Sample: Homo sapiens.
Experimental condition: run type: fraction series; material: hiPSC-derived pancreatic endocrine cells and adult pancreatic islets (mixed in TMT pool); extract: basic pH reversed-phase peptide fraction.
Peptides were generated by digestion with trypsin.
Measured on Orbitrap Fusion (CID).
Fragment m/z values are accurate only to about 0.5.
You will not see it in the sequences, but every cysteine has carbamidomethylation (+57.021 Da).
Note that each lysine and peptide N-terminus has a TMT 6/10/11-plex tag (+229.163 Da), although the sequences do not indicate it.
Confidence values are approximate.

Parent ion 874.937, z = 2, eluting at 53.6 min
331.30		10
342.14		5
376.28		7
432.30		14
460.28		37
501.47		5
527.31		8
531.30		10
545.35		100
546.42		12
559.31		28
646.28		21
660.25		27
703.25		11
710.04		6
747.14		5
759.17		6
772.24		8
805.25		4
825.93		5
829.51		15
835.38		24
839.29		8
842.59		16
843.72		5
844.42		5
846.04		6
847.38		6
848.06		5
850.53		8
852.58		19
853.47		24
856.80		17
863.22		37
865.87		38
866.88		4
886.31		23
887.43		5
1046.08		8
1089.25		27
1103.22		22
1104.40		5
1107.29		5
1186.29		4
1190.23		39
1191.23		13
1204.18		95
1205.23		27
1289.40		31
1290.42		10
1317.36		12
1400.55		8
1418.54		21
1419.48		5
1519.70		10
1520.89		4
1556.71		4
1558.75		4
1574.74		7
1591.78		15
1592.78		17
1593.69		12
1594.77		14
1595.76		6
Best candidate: TEVSGCPEDLTVGR
Probability correct: 99%
Formula: C69[13C]4H122N19[15N]O27S; Intensity explained: 73%; Backbone bonds with an ion: 9 of 13; Protein: Nucleolar protein 4-like (NOL4L, Q96MY1); Measured neutral mass: 1747.859 Da
Peak assignments: y3 or b1 at 331.30, y4 or a2 at 432.30, b2 at 460.28, y5-18 at 527.31, a3 at 531.30, y5 at 545.35, y5 isotope at 546.42, b3 at 559.31, b4 at 646.28, y6 at 660.25, b5 at 703.25, y7-17 at 772.24, a6 at 835.38, b6 at 863.22, p-18(2+) at 865.87, y8 at 886.31, y8 isotope at 887.43, b8 at 1089.25, y10 at 1103.22, y10 isotope at 1104.40, b9-18 at 1186.29, y11 at 1190.23, y11 isotope at 1191.23, b9 at 1204.18, b9 isotope at 1205.23, y12 at 1289.40, y12 isotope at 1290.42, b10 at 1317.36, b11-18 or y13-18 at 1400.55, y13 or b11 at 1418.54, b13-18 at 1556.71, b13 at 1574.74